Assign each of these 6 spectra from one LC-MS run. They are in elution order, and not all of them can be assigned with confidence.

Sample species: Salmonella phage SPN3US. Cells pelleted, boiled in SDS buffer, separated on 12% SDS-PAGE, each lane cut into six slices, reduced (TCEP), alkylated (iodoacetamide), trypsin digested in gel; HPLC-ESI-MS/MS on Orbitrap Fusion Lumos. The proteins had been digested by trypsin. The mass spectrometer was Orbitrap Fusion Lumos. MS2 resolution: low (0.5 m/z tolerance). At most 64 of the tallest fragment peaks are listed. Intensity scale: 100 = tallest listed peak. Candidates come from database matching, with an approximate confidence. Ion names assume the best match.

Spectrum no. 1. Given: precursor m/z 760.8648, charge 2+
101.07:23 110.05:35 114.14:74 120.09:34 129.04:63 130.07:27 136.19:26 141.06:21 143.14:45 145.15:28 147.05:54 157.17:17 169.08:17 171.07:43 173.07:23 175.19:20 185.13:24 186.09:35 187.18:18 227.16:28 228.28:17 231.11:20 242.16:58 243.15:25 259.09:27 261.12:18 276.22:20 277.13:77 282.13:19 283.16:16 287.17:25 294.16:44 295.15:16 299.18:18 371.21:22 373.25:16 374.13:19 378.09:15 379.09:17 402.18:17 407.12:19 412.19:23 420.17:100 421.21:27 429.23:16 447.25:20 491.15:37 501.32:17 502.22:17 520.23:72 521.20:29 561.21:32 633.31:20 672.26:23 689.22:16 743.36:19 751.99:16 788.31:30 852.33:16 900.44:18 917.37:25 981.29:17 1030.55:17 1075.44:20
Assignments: 147.05 [y1 +K] | 276.22 [y2 +E] | 447.25 [y4 +GN] | 561.21 [y5 +N] | 689.22 [y6 +Q] | 788.31 [y7 +V] | 917.37 [y8 +E] | 1030.55 [y9 +L] | 420.17 [b3 +[Acetyl]-VYD] | 491.15 [b4 +A] | 129.04 [y1-H2O] | 259.09 [y2-NH3] | 672.26 [y6-NH3] | 287.17 [b2-H2O] | 402.18 [b3-H2O] | 114.14 [a1] | 277.13 [a2] | 751.99 [p-H2O++] | 421.21 [b3 isotope]
Match: [Acetyl]-VYDALEVQNGNEK
Certainty: good
Next best: none
Mods: acetylation on the N-terminus

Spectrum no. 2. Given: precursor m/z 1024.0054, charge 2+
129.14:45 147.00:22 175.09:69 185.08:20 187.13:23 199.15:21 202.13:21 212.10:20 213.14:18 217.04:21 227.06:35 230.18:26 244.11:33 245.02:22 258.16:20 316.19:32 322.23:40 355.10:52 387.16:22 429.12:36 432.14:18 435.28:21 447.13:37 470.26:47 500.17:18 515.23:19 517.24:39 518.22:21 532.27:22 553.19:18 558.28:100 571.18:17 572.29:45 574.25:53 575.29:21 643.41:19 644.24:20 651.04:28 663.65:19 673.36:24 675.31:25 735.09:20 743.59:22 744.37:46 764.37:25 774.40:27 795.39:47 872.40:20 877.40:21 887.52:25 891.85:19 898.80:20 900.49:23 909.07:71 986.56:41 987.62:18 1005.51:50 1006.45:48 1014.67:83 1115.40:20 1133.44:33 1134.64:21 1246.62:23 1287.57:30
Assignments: 175.09 [y1 +R] | 322.23 [y2 +F] | 435.28 [y3 +I] | 572.29 [y4 +H] | 643.41 [y5 +A] | 744.37 [y6 +T] | 872.40 [y7 +Q] | 986.56 [y8 +N] | 1133.44 [y9 +F] | 1246.62 [y10 +L] | 909.07 [y15++] | 230.18 [b2 +QT] | 212.10 [b2-H2O] | 202.13 [a2] | 1014.67 [p-H2O++] | 987.62 [y8 isotope] | 1134.64 [y9 isotope]
Match: QTPEQDTLFNQTAHIFR as its M+1 isotope
Certainty: good
Next best: none
Mods: none

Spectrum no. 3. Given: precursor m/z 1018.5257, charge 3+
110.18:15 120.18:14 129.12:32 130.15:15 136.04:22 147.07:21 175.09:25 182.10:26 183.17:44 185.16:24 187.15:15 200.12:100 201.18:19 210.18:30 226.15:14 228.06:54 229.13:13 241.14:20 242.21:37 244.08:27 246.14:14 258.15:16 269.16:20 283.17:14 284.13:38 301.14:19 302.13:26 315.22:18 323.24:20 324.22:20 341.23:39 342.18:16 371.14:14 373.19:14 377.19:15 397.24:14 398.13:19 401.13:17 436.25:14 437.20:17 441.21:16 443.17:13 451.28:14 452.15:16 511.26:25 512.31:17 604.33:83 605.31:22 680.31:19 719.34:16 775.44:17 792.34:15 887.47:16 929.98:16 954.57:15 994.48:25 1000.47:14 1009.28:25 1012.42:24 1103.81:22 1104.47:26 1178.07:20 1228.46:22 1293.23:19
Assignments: 175.09 [y1 +R] | 604.33 [y6] | 719.34 [y7 +D] | 792.34 [y15++] | 929.98 [y17++ +QF] | 994.48 [y18++ +Q] | 1104.47 [y20++ +GY] | 1178.07 [y21++ +F] | 1228.46 [y22++ +T] | 228.06 [b2 +QV] | 341.23 [b3 +L] | 954.57 [b16++] | 301.14 [y3-H2O] | 302.13 [y3-NH3] | 210.18 [b2-H2O] | 323.24 [b3-H2O] | 451.28 [b4-H2O] | 200.12 [a2] | 452.15 [b4-NH3 or b8++] | 1012.42 [p-H2O+++] | 120.18 [F immonium] | 136.04 [Y immonium] | 605.31 [y6 isotope]
Match: QVLQETFGYQQFRPGQEAIIDTALSGR as its M+1 isotope
Certainty: fair
Next best: QVLQETFGYQ[Deamidated]QFRPGQEAIIDTALSGR [speculative]

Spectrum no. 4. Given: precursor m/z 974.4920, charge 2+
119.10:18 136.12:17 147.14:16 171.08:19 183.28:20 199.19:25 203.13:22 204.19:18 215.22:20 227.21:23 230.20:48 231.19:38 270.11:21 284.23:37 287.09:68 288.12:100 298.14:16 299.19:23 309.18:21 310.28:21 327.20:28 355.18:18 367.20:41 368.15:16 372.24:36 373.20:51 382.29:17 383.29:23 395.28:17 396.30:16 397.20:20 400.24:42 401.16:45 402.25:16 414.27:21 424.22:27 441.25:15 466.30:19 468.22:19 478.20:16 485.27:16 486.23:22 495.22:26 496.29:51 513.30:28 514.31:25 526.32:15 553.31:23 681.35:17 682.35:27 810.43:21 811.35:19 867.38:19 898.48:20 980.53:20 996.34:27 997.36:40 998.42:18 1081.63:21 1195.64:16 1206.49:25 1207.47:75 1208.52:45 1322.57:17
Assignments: 147.14 [y1 +K] | 310.28 [y2 +Y] | 424.22 [y3 +N] | 553.31 [y4 +E] | 682.35 [y5 +Q[Deamidated]] | 811.35 [y6 +E] | 997.36 [y7 +W] | 1207.47 [y9 +PI] | 1322.57 [y10 +D] | 230.20 [b2 +TQ] | 287.09 [b3 +G] | 400.24 [b4 +L] | 513.30 [b5 +L] | 270.11 [b3-NH3] | 382.29 [b4-H2O] | 383.29 [b4-NH3] | 495.22 [b5-H2O] | 496.29 [b5-NH3] | 372.24 [a4] | 485.27 [a5] | 810.43 [a8] | 136.12 [Y immonium] | 998.42 [y7 isotope] | 1208.52 [y9 isotope]
Match: TQGLLLDPIWEQ[Deamidated]ENYK
Certainty: good
Next best: none
Mods: deamidation on Q12

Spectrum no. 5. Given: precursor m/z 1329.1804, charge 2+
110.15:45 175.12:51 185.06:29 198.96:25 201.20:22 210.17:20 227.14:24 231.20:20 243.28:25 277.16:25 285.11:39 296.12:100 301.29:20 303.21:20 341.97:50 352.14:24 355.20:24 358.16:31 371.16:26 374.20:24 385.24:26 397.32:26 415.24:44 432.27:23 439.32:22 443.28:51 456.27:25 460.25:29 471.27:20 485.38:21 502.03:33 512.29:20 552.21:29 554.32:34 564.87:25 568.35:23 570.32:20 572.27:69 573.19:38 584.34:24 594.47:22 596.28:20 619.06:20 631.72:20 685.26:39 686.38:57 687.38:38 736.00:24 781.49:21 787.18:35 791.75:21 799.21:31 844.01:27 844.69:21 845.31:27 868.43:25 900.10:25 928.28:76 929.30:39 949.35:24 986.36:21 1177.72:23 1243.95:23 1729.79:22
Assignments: 175.12 [y1 +R] | 686.38 [y6] | 787.18 [y7 +T] | 1177.72 [y10 +WFG] | 296.12 [b3 +TGH] | 443.28 [b4 +F] | 572.27 [b5 +E] | 685.26 [b6 +L] | 799.21 [b7 +N] | 928.28 [b8 +E] | 371.16 [y3-H2O] | 554.32 [b5-H2O] | 415.24 [a4] | 986.36 [y18++ or b18++] | 110.15 [H immonium] | 929.30 [b8 isotope]
Match: TGHFELNEPAAQIAWFGTPLSLTR as its M+1 isotope
Certainty: fair
Next best: TGHFELNEPAAQ[Deamidated]IAWFGTPLSLTR [speculative]

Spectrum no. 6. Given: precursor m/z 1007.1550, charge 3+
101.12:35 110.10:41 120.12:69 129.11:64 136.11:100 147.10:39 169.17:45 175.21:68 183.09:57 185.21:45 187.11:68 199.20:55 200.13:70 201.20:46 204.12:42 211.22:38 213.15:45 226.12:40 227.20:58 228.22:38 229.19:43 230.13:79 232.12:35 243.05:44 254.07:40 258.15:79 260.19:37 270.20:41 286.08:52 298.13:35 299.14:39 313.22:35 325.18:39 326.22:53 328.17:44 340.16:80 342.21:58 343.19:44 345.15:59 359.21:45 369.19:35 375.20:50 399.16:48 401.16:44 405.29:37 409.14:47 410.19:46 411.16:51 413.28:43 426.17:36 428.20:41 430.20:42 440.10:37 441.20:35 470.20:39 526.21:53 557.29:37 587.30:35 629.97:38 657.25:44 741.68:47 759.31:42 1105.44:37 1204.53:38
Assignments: no ion series assigned
Match: not identified